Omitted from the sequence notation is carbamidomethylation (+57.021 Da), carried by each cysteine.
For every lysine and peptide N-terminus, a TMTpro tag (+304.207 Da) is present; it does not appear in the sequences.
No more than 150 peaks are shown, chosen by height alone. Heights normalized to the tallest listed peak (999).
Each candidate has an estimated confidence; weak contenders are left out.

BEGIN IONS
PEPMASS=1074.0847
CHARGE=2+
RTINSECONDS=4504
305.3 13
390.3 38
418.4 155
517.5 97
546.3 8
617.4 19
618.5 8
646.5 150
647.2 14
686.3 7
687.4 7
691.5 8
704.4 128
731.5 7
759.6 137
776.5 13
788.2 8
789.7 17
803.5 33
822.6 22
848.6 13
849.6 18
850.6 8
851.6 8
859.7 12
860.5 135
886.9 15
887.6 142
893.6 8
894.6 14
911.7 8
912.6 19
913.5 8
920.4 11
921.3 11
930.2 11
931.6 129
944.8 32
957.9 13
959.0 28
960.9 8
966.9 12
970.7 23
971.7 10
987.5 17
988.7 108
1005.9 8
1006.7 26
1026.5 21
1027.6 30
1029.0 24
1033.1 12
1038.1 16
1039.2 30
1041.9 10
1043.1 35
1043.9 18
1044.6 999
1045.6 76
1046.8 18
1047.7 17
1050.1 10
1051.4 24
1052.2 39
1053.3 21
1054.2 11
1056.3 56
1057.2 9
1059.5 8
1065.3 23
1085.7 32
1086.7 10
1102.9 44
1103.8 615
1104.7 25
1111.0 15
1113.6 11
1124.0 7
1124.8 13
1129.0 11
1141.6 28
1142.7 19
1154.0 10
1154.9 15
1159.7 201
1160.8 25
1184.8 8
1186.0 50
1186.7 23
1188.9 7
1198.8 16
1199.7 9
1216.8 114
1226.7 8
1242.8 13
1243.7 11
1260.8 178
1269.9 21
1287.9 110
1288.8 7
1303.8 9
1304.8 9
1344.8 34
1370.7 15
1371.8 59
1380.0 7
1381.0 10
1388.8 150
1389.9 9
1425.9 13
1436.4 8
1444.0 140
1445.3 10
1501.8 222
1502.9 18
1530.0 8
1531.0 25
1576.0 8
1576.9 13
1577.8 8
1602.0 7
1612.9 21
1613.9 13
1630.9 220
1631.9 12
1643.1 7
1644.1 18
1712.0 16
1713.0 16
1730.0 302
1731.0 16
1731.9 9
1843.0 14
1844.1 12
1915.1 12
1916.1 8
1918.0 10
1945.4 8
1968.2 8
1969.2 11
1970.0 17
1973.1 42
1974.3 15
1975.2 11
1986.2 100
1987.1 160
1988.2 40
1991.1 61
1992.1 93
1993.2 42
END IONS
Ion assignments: 704.4 is y6, 803.5 is y7, 860.5 is y8, 931.6 is y9, 1044.6 is y10, 1159.7 is y11, 1260.8 is y12, 1388.8 is y13, 1501.8 is y14, 1630.9 is y15, 1730.0 is y16, 517.5 is b2, 646.5 is b3, 759.6 is b4, 887.6 is b5, 988.7 is b6, 1103.8 is b7, 1216.8 is b8, 1287.9 is b9, 1344.8 is b10, 1444.0 is b11, 1531.0 is b12, 1973.1 is b16, 1026.5 is y10-H2O, 1027.6 is y10-NH3, 1141.6 is y11-H2O, 1371.8 is y13-NH3, 1612.9 is y15-H2O, 970.7 is b6-H2O, 1085.7 is b7-H2O, 1269.9 is b9-H2O, 390.3 is a1, 418.4 is b1 or y3, 1065.3 is parent-H2O++, 1045.6 is y10 M+1, 1104.7 is b7 M+1, 1160.8 is y11 M+1, 1288.8 is b9 M+1, 1389.9 is y13 M+1, 1502.9 is y14 M+1, 1631.9 is y15 M+1, 1731.0 is y16 M+1, 1974.3 is b16 M+1
Rank 1: IVELQTN[Deamidated]LAGVSAQNER [very high]
Modifications: deamidation on N7
Calculated mass: 2146.1555 Da
Error: -0.3 ppm
Share of listed intensity explained: 72%
Cleavages seen: 13 of 16
Source protein: AAA ATPase forming ring-shaped complexes (arc, A0A5P2B8U5)
Location: 53-69
Protein's organism: Streptomyces venezuelae
Precursor neutral mass: 2146.155 Da
Stretches of unproven order: A13-E16

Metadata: The biological material was derived from Streptomyces venezuelae. The study asks how the response regulator MtrA controls development in Streptomyces venezuelae, whose deletion mutant is bald on R2YE but sporulates on MYM agar. Wild-type and mtrA deletion strains were grown on MYM or R2YE (without glucose) agar and compared by TMT-multiplexed proteomics. Conditions of this sample: strain: NRRL B-65442; material: mycelium from agar colonies; time: 5 days; mixed channels: wild type and mtrA deletion, each on MYM agar and R2YE agar; genome: NZ_CP018074.1. Peptides were generated by digestion with trypsin. The measurements used Orbitrap Eclipse as the mass spectrometer and CID for fragmentation. Low-resolution MS/MS; allow 0.5 m/z on fragment masses.